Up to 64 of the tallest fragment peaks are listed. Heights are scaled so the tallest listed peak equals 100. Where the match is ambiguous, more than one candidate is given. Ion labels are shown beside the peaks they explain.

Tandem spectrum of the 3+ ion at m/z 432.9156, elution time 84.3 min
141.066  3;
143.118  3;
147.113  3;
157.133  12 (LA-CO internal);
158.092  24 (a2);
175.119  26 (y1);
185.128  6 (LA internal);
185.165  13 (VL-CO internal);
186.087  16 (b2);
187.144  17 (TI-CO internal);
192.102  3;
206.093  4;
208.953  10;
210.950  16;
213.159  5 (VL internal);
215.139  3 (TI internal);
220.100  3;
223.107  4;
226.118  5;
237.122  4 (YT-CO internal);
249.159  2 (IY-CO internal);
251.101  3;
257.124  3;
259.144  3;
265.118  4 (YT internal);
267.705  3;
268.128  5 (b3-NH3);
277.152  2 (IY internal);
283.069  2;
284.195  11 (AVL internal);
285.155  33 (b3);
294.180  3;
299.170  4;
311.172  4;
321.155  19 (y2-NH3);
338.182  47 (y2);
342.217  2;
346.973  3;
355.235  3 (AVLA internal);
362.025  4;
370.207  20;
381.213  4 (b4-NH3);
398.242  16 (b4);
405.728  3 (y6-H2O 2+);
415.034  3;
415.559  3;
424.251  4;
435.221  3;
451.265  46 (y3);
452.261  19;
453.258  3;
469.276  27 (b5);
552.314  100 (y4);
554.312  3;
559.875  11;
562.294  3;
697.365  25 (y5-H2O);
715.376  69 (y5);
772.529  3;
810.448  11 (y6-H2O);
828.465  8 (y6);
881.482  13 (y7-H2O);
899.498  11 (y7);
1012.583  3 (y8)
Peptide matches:
1. NAVLAIYTIYR	0.99
Modifications: none; Elemental formula: C61H97N15O16; Bonds covered: 9 of 10; Protein match: Coatomer subunit beta (COPB1, P53618); Location: 154-164; Stretches of unproven order: N1-A2

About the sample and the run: The sample was obtained from Homo sapiens. Digestion protease: trypsin. The fragments were produced by HCD.